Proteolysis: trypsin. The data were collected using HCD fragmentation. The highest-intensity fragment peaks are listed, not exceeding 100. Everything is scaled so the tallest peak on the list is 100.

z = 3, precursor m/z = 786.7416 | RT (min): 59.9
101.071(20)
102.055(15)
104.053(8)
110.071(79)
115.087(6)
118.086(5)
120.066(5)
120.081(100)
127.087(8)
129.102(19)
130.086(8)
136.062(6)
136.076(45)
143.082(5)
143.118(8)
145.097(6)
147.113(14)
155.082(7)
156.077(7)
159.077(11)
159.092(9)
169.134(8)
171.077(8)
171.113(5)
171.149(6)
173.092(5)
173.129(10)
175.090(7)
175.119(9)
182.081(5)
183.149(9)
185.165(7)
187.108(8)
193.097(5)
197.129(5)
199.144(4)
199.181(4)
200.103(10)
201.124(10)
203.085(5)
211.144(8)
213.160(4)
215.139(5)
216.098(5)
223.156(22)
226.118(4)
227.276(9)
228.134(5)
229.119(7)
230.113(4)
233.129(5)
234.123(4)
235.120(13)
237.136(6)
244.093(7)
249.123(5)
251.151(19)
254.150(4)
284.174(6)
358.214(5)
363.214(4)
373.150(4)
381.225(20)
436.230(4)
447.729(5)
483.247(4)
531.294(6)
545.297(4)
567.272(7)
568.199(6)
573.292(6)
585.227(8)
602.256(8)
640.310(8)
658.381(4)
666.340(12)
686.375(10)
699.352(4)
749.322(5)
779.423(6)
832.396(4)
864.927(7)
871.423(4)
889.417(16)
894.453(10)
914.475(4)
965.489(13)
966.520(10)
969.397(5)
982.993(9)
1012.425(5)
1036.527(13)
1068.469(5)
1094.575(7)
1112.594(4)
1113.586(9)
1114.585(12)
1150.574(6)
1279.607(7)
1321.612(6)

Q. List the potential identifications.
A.
1) AMVQHVIDAANELGAAHVHLVY (0.99)

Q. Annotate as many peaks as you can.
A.
* 101.071 = imm(Q)
* 102.055 = imm(E)
* 104.053 = imm(M)
* 110.071 = imm(H)
* 136.076 = imm(Y)
* 175.090 = a2
* 182.081 = y1
* 200.103 = internal-GAA
* 203.085 = b2
* 447.729 = b8++
* 483.247 = b9++
* 531.294 = y4
* 567.272 = b5
* 640.310 = b12++
* 666.340 = b6
* 779.423 = b7
* 864.927 = b17++
* 894.453 = b8
* 965.489 = b9
* 966.520 = y9
* 982.993 = b19++
* 1036.527 = b10
* 1150.574 = b11
* 1279.607 = b12

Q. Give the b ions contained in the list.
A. b2, b5, b6, b7, b8, b9, b10, b11, b12, b17 and b19.